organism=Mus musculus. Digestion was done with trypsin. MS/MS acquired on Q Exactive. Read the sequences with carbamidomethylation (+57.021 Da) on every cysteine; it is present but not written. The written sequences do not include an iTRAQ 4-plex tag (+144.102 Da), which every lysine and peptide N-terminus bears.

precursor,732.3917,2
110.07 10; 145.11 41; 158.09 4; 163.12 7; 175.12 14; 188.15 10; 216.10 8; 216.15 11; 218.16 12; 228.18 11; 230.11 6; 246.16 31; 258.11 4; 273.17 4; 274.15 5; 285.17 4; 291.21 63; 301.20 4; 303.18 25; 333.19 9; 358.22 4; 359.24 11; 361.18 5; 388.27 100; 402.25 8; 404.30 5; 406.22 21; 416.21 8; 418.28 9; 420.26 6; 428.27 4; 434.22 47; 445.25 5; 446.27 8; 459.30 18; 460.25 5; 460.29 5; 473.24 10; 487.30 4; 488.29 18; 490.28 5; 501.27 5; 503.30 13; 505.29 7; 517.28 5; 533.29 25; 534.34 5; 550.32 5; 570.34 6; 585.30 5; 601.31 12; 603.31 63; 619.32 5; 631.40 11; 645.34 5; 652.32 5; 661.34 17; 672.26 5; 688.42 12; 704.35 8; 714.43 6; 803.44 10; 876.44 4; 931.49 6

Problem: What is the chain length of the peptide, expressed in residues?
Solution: 11 residues long.

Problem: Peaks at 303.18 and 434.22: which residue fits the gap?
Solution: The peaks are 131.04 apart, matching methionine (M) with residue mass 131.04.

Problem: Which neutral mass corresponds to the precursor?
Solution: Applying (m/z − 1.00728) × 2 yields 1462.769 Da.

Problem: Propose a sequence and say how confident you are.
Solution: ASMVQSQEAPK
Estimated probability: 99%

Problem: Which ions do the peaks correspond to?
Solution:
- 145.11: tag ion
- 188.15: a1
- 216.10: int QS
- 216.15: b1
- 230.11: int QE-CO
- 258.11: int QE
- 285.17: b2-H2O
- 291.21: y1
- 303.18: b2
- 388.27: y2
- 406.22: a3
- 416.21: b3-H2O
- 434.22: b3
- 459.30: y3
- 505.29: a4
- 533.29: b4
- 570.34: y4-H2O
- 661.34: b5
- 803.44: y6
- 876.44: b7
- 931.49: y7

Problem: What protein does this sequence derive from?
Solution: Ribosome-binding protein 1 (Rrbp1, Q99PL5), residues 813 to 823.

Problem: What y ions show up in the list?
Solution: y1, y2, y3, y6 and y7.

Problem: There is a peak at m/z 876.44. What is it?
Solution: You are looking at b7 at m/z 876.44, which corresponds to the first 7 residues (ASMVQSQ), charge 1+.

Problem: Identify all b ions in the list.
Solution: b1, b2, b3, b4, b5 and b7.